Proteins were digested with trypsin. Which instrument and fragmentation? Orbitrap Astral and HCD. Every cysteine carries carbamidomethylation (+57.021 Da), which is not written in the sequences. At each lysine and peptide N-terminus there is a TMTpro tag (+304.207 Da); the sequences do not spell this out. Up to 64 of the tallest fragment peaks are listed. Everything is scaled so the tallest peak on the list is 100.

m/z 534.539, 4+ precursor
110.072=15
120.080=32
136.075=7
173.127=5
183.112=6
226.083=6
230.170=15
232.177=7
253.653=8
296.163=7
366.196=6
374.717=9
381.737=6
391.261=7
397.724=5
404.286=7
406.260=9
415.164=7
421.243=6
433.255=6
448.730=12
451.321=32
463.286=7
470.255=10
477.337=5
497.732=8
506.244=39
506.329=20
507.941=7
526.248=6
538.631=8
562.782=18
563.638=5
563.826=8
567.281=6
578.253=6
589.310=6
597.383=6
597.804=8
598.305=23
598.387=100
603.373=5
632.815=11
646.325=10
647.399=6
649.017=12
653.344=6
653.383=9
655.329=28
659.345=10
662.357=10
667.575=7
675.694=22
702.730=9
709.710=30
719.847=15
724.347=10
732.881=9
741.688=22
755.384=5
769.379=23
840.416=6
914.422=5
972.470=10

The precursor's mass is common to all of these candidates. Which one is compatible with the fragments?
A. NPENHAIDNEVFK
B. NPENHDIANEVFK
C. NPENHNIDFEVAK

Candidate B, NPENHDIANEVFK. Compare the matched b and y ions: 7 for A, 9 for B and 2 for C.

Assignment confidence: 0.99
What each peak is: y2 598.39, b6^2 506.24, imm. F 120.08, y1 451.32, b9^2 655.33, b8^2 598.31, b11^2 769.38, b7^2 562.78, b10^2 719.85, imm. H 110.07, b5^2 448.73, b9-18^2 646.33, b6-17^2 497.73, a1 391.26